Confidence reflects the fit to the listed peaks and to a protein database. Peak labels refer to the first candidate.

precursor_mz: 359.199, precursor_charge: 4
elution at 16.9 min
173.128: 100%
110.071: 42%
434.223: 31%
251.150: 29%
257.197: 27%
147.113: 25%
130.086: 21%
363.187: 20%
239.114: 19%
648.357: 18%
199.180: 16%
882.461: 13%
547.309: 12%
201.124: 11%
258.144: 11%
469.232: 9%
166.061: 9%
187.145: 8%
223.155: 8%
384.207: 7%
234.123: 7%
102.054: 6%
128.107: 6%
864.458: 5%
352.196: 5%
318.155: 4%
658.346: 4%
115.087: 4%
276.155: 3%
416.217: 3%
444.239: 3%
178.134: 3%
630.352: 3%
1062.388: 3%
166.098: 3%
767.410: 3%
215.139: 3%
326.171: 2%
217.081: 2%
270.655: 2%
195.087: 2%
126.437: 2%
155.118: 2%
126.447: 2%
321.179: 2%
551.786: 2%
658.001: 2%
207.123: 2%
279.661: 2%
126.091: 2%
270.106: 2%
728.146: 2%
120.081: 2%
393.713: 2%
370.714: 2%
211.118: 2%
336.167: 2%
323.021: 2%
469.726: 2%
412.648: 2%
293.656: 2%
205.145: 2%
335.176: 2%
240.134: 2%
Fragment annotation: 102.054 (E immonium), 110.071 (H immonium), 130.086 (y1-NH3), 147.113 (y1), 173.128 (a2), 187.145 (int. TL-CO), 201.124 (b2), 211.118 (int. HT-CO), 215.139 (int. TL), 217.081 (int. SE), 223.155 (int. LH-CO), 239.114 (int. HT), 251.150 (int. LH), 258.144 (y2-H2O), 276.155 (y2), 318.155 (int. HTP-H2O), 336.167 (int. HTP), 352.196 (int. LHT), 363.187 (y3), 384.207 (y7-H2O++), 393.713 (b7++), 416.217 (y4-H2O), 434.223 (y4), 444.239 (b8++), 547.309 (y5), 551.786 (y10-H2O++), 630.352 (y6-H2O), 648.357 (y6), 767.410 (y7-H2O), 864.458 (y8-H2O), 882.461 (y8)
Ranked matches:
* SLLHTPHTLASEK	firm, 99%
PTMs: none
Theoretical neutral mass: 1432.7674 Da
Cleavages seen: 8 of 12
Protein's organism: Sordaria macrospora
Measured neutral mass: 1432.767 Da
Specificity: one end was not made by the enzyme
Order taken from the database: S1-L2, L3-T5, P6-H7

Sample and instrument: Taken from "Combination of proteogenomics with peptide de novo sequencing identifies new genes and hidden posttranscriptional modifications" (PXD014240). In terms of species, the sample is from Sordaria macrospora. Sample conditions: strain: R19027 (wild type); genotype: wild type; genome: PRJNA391581; material: mycelium; time: 7 days; medium: BMM liquid medium; method: trypsin digestion, pH 8. Proteolysis was carried out with trypsin.